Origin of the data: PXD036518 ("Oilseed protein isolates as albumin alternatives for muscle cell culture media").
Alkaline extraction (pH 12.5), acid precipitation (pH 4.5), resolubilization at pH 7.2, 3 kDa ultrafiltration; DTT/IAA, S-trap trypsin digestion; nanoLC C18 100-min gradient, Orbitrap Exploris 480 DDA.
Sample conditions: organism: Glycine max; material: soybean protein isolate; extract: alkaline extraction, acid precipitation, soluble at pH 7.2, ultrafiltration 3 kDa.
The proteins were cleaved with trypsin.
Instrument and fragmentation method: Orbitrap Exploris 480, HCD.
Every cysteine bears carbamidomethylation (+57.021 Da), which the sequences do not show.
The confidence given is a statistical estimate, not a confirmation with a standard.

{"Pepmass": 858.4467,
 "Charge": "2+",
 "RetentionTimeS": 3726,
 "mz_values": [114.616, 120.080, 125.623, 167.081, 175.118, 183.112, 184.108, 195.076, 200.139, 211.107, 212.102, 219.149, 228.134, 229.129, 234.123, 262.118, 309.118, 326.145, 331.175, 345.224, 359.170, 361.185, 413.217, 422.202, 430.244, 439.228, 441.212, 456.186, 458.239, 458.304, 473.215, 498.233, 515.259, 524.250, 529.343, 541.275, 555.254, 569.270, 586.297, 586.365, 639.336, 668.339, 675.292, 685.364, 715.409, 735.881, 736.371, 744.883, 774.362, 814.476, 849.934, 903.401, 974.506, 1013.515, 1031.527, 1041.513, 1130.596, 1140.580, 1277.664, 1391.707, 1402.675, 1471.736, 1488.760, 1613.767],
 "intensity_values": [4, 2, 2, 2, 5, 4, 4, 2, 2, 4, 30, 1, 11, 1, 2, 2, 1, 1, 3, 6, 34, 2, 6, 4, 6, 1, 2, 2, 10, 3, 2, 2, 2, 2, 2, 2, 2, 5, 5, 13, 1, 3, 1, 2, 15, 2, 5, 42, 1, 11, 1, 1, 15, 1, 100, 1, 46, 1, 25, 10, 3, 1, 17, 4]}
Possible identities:
- LNPNFVGCVEGALGIR (confident, 99%)
PTMs: only the fixed ones
Elemental formula: C75H122N22O22S
Precursor error: -2.1 ppm
Neutral mass: 1714.879 Da
Marked peaks:
175.12	y1
345.22	y3
458.30	y4
529.34	y5
586.37	y6
715.41	y7
814.48	y8
974.51	y9
1031.53	y10
1130.60	y11
1277.66	y12
639.34	y12²⁺
1391.71	y13
1488.76	y14
744.88	y14²⁺
228.13	b2
439.23	b4
586.30	b5
685.36	b6
1013.52	y10-H2O
1471.74	y14-NH3
735.88	y14-H2O²⁺
736.37	y14-NH3²⁺
211.11	b2-NH3
422.20	b4-NH3
569.27	b5-NH3
668.34	b6-NH3
200.14	a2
849.93	precursor-NH3²⁺
184.11	NP-CO internal
212.10	NP internal
234.12	NF-CO internal
262.12	NF internal
326.15	NPN internal
359.17	PNF internal
361.19	NFV internal
458.24	PNFV internal
473.22	NPNF internal
515.26	PNFVG internal
675.29	PNFVGC internal
120.08	immonium F